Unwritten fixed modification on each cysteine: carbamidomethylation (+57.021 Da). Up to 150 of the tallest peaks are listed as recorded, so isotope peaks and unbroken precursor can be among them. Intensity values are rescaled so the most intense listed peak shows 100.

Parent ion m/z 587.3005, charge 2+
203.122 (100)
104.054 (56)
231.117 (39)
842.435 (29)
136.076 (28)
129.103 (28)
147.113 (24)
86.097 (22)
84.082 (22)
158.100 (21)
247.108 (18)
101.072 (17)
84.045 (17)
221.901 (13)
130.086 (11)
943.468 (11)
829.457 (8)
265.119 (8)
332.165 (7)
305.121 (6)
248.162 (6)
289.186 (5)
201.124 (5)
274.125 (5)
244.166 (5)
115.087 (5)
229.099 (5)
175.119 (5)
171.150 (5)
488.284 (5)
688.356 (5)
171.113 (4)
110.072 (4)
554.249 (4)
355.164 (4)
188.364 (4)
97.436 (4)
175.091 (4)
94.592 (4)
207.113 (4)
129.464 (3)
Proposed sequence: MVTPEQAQAAK, confident
Chemical formula: C49H84N14O17S
Mass error: +0.4 ppm
Intensity explained: 64%
Backbone bonds with an ion: 5 of 10
Protein: RRM domain-containing protein (SMACR_04425, A0A8S8ZS41)
Residues: 122-132
Identified fragments:
imm(E-18): 84.045
imm(K-17): 84.082
imm(Q): 101.072
imm(M): 104.054
y1-18: 129.103
y1-17: 130.086
y1: 147.113
y2-17: 201.124
a2: 203.122
b2: 231.117
y3: 289.186
b3: 332.165
internal PEQ: 355.164
y5: 488.284
y8: 842.435

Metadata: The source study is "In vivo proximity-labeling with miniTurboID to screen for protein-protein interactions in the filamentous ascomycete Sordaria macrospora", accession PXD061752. The biological source of the sample is Sordaria macrospora. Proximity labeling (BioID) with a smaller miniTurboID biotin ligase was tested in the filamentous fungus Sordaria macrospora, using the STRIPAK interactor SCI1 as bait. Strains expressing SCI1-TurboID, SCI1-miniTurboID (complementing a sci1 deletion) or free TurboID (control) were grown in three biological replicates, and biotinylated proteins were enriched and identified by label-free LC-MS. The sample: material: mycelium, biotin affinity-enriched proteins; medium: Biomalt maize medium. The enzyme used for digestion was trypsin. The instrument was Q Exactive HF. The software merged each recognised isotope cluster into one peak at charge 1.